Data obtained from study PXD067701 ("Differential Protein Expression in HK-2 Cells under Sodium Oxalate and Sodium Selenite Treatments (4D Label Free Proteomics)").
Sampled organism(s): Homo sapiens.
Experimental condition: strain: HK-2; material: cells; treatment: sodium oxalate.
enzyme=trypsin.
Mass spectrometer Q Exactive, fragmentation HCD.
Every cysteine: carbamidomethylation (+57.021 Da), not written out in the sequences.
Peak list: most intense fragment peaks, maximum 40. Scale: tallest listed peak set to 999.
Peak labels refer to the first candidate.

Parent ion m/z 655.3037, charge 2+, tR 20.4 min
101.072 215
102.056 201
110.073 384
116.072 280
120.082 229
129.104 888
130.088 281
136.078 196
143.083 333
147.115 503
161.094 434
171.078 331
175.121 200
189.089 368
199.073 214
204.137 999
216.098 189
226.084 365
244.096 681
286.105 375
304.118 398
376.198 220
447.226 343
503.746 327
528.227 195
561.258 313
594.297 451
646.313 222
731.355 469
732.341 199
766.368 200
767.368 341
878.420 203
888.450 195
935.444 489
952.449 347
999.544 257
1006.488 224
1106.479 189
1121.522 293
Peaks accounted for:
147.115: y1+
204.137: y2+
447.226: y5+
594.297: y6+
731.355: y7+
878.420: y8+
935.444: y9+
1006.488: y10+
503.746: y10++
1121.522: y11+
561.258: y11++
189.089: b2+
304.118: b3+
129.104: y1-H2O+
130.088: y1-NH3+
171.078: b2-H2O+
286.105: b3-H2O+
161.094: a2+
244.096: internal DAG
110.073: imm H
120.082: imm F
Top candidate: STDAGFHFAGDGK
Match probability: 0.99
Chemical formula: C57H80N16O20
Error: +14.8 ppm
Intensity explained: 66%
From protein: Integrin beta-1 (ITGB1, P05556)
Protein positions: 277-289
Taxon: Homo sapiens
Observed mass: 1308.593 Da
Termini: one end was not made by the enzyme
Residues the ladder does not order: S1-T2, A9-D11